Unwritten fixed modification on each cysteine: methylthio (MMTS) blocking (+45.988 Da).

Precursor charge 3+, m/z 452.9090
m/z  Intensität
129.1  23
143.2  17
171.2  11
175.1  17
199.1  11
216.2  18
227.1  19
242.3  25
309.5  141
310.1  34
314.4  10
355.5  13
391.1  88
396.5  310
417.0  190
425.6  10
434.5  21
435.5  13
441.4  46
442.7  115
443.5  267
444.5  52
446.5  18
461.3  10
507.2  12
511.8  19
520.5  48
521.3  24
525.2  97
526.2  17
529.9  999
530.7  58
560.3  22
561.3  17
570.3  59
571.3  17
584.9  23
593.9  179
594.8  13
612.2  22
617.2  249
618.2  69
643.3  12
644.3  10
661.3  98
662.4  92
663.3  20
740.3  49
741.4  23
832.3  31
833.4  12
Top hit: GIKPESKPESER
Confidence: confident, 99%
Other possibilities: none found
Elemental formula: C57H97N17O21
Theoretical neutral mass: 1355.7045 Da
Precursor error: +0.5 ppm
Neutral mass: 1355.705 Da
Peaks accounted for:
  309.5 y5²⁺
  391.1 y3
  396.5 y10³⁺
  417.0 y7²⁺
  525.2 b5
  526.2 b5 13C
  529.9 y9²⁺
  584.9 y10-H2O²⁺
  593.9 y10²⁺
  612.2 b6
  617.2 y5
  618.2 y5 13C
  740.3 b7
  741.4 b7 13C
  832.3 y7
  833.4 y7 13C

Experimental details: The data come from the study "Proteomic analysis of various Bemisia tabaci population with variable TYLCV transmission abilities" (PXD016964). Taxonomy: Bemisia tabaci. Sample details: material: whole adult insects; medium: cotton seedlings. Proteins were proteolysed with trypsin. Instrument | LTQ Orbitrap Velos. MS2 resolution: low (0.5 m/z tolerance).